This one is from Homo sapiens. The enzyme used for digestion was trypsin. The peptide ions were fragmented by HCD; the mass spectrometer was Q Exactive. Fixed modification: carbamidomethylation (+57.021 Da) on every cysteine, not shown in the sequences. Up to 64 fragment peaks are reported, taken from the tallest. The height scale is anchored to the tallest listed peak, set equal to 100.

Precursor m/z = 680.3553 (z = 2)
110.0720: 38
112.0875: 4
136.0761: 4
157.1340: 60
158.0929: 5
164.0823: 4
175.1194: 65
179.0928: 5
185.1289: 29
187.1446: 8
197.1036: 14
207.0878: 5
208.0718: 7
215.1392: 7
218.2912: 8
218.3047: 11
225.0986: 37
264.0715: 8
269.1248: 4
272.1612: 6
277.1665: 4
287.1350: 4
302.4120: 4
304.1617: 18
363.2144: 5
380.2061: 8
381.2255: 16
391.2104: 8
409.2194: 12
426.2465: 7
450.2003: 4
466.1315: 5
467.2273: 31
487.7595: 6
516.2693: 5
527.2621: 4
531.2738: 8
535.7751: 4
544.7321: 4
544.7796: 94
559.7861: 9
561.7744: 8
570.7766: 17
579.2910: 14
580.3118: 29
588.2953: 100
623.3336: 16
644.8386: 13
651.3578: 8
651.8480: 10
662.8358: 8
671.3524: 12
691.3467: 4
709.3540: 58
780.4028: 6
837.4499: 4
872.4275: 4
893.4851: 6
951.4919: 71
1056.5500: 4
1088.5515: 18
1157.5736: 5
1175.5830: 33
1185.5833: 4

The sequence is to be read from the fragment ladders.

At charge 2+, a precursor m/z of 680.3553 gives a neutral mass of 1358.696 Da.

Starting from water plus a proton (19.018), the y series reads from the C-terminus:
y1 175.1194: +156.1016 = R
y2 304.1617: +129.0423 = E
y3 467.2273: +163.0656 = Y
y4 580.3118: +113.0845 = L/I
y5 709.3540: +129.0422 = E
y(n) 951.4919: +242.1379 = possibly E + L/I, or K + N
y(n) 1088.5515: +137.0596 = H
y(n) 1175.5830: +87.0315 = S
Intact peptide (MH+) less the final y ion: 184.12 = possibly A + L/I

b series (read from the N-terminus; start 1.007, a proton):
b2 185.1289: +184.1216 = possibly A + L/I
b3 272.1612: +87.0323 = S
b4 409.2194: +137.0582 = H
b(n) 651.3578: +242.1384 = possibly E + L/I, or K + N
b(n) 780.4028: +129.0450 = E
b(n) 893.4851: +113.0823 = L/I
b(n) 1056.5500: +163.0649 = Y
b(n) 1185.5833: +129.0333 = E
Remainder from the last b ion to MH+ minus water: 156.11 = R

These steps get as far as <184.1216>SH<242.1384>ELYER, leaving the gaps open. Read L as L or I.

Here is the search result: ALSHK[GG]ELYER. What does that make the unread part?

Gap 184.1216 -> AL (184.121)
Gap 242.1384 -> K[GG] (242.138)
Total: 1358.694 Da calculated, 1358.696 Da from the precursor.

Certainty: almost certain, 99%
Fragment matches: Imm-H (110.0720) | Imm-R-NH3 (112.0875) | Imm-Y (136.0761) | a2 (157.1340) | y1-NH3 (158.0929) | y1 (175.1194) | b2 (185.1289) | int. SH-CO (197.1036) | int. SH-H2O (207.0878) | int. SH (225.0986) | b3 (272.1612) | y2-NH3 (287.1350) | y2 (304.1617) | int. HK[GG] (380.2061) | a4 (381.2255) | b4-H2O (391.2104) | b4 (409.2194) | y3-NH3 (450.2003) | y3 (467.2273) | y7-H2O^2+ (535.7751) | y7^2+ (544.7796) | y8-H2O^2+ (579.2910) | y4 (580.3118) | y8^2+ (588.2953) | y9^2+ (644.8386) | b5 (651.3578) | precursor-H2O^2+ (671.3524) | y5-H2O (691.3467) | y5 (709.3540) | b6 (780.4028) | b7 (893.4851) | y6 (951.4919) | b8 (1056.5500) | y7 (1088.5515) | y8-H2O (1157.5736) | y8 (1175.5830) | b9 (1185.5833)